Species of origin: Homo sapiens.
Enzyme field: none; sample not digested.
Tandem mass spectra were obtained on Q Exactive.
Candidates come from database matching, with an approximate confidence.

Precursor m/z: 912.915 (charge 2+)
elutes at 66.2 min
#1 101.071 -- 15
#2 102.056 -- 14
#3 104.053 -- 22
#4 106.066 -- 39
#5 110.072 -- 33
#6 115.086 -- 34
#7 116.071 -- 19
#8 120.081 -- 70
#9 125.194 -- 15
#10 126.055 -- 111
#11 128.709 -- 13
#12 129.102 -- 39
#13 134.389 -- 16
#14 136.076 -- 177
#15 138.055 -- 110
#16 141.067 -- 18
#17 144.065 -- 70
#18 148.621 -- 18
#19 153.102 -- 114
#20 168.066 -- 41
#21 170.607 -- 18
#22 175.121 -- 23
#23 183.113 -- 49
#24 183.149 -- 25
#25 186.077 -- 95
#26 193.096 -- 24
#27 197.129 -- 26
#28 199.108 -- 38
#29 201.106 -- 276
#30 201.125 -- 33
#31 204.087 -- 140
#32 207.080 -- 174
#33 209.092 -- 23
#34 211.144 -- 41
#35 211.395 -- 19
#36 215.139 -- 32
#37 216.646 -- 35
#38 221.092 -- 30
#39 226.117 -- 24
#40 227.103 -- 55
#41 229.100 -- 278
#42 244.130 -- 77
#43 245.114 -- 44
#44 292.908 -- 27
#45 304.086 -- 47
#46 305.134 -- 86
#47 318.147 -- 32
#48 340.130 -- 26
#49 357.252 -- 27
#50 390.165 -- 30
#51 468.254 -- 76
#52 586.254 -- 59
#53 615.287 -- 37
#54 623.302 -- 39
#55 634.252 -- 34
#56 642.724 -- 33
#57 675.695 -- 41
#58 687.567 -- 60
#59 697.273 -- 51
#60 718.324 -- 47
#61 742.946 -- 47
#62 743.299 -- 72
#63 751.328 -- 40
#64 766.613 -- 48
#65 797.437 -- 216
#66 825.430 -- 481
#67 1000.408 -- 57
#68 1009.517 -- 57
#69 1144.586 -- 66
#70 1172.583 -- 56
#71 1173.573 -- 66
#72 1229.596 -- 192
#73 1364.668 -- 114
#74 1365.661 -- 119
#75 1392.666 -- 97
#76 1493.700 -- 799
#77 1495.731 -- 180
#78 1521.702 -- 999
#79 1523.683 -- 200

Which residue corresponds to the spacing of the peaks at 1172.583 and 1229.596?
The peaks are 57.013 apart, matching glycine (G) with residue mass 57.021.

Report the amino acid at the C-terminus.
Glycine, i.e. G.

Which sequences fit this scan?
(pyro)-QSIRPPYPSYGYEPMG
ID confidence: near certain, 99%

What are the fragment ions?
[(1521.702, "b13"), (1493.700, "a13"), (825.430, "b7"), (1229.596, "b11"), (136.076, "immonium Y"), (207.080, "y2"), (1365.661, "a12+i"), (1364.668, "a12"), (1392.666, "b12"), (468.254, "b4"), (1144.586, "a10"), (1000.408, "y9"), (1009.517, "b9"), (1172.583, "b10"), (390.165, "YEP internal"), (104.053, "immonium M"), (101.071, "immonium Q"), (102.056, "immonium E")]

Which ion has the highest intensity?
You are looking at b13 at m/z 1521.702, which corresponds to the first 13 residues (QSIRPPYPSYGYE), charge 1+.

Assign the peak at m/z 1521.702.
Peak at m/z 1521.702, assigned b13: the first 13 residues (QSIRPPYPSYGYE), charge 1+.

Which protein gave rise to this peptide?
Amelogenin, X isoform (AMELX, Q99217), residues 43 to 58.

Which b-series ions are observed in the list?
b4, b7, b9, b10, b11, b12 and b13.